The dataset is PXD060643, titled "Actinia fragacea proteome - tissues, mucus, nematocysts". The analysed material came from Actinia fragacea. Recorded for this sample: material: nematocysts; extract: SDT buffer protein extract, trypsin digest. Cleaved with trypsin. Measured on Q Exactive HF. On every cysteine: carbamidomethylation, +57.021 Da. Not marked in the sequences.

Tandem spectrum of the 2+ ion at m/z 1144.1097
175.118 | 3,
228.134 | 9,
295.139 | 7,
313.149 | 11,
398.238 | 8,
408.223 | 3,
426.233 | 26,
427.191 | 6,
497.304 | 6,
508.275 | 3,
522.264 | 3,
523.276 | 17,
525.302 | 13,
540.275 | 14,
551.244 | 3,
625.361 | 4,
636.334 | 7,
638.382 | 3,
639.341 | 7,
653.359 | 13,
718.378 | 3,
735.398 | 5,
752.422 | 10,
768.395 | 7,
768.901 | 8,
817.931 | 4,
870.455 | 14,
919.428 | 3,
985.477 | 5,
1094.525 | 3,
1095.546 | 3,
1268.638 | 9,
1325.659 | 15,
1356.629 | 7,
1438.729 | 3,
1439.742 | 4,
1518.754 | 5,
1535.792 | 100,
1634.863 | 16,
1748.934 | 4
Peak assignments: 175.118 [y1+ +R] | 523.276 [y4+ +PHN] | 870.455 [y7+ +FSL] | 985.477 [y8+ +D] | 1268.638 [y11+ +PSV] | 1325.659 [y12+ +G] | 1438.729 [y13+ +I] | 1535.792 [y14+ +P] | 768.395 [y14++] | 1634.863 [y15+ +V] | 817.931 [y15++] | 228.134 [b2+ +IN] | 426.233 [b4+ +PT] | 540.275 [b5+ +N] | 653.359 [b6+ +I] | 752.422 [b7+ +V] | 1518.754 [y14-NH3+] | 408.223 [b4-H2O+] | 522.264 [b5-H2O+] | 636.334 [b6-NH3+] | 735.398 [b7-NH3+] | 398.238 [a4+] | 625.361 [a6+] | 295.139 [internal NPT-H2O] | 313.149 [internal NPT] | 427.191 [internal NPTN] | 525.302 [internal PTNIV] | 768.901 [y14++ isotope] | 1439.742 [y13+ isotope]
Leading candidate: INPTNIVPIGPSVDFSLPHNR
Est. probability: 99%
Modifications: none
Elemental formula: C103H163N29O30
Monoisotopic mass: 2286.2121 Da
Error: -3.2 ppm
Matched intensity: 89%
Bond coverage: 12 of 20
From protein: Uncharacterized protein LOC116295164 (LOC116295164, A0A6P8I1K6)
Protein positions: 277-297
Observed mass: 2286.205 Da
Residues whose order the peaks leave open: I1-N2, P3-T4, P11-V13, F15-L17, P18-N20